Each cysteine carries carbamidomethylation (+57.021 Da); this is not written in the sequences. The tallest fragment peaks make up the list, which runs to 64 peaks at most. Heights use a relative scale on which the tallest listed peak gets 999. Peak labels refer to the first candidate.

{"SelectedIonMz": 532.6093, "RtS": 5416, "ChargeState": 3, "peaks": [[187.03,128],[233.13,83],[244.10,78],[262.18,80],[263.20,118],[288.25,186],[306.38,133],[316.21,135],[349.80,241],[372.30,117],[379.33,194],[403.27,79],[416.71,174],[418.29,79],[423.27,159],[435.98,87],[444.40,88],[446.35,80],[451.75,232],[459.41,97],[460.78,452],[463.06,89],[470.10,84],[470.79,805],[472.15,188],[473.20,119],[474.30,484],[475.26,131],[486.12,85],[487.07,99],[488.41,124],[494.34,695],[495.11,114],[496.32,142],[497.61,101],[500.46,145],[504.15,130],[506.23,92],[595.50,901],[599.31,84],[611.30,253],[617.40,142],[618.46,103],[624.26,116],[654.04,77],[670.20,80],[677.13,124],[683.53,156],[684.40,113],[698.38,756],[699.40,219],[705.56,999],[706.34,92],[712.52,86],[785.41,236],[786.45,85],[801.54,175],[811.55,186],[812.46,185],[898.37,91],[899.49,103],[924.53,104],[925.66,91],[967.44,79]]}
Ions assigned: 187.03 (b2) | 244.10 (b3) | 288.25 (y2) | 306.38 (y4++) | 349.80 (y5++) | 463.06 (y7++) | 470.79 (y11+++) | 474.30 (y3) | 475.26 (y3 M+1) | 494.34 (y12+++) | 595.50 (y9++) | 611.30 (y4) | 677.13 (y10++) | 698.38 (y5) | 699.40 (y5 M+1) | 705.56 (y11++) | 785.41 (b7) | 786.45 (b7 M+1) | 811.55 (y6) | 898.37 (b8) | 924.53 (y7) | 967.44 (b9-H2O)
Top candidate: DAGYHQLISHWLR [0.99]
Precursor error: +3.5 ppm; Matched intensity: 57%; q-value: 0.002; Precursor neutral mass: 1594.806 Da; Specificity: one end was not made by the enzyme; Residues the ladder does not order: H5-Q6, L12-R13

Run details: organism=Arabidopsis thaliana. Experimental condition: strain: Col-0; material: whole seedlings; genotype: wild type; treatment: GFP-Trap pull-down; time: 2 weeks; medium: half-strength MS agar; extract: GFP-Trap co-immunoprecipitate, in-gel trypsin digest. Cleavage enzyme: trypsin. Acquisition details: instrument LTQ Orbitrap Velos, fragmentation CID. The fragment scans are low resolution (about ±0.5 m/z).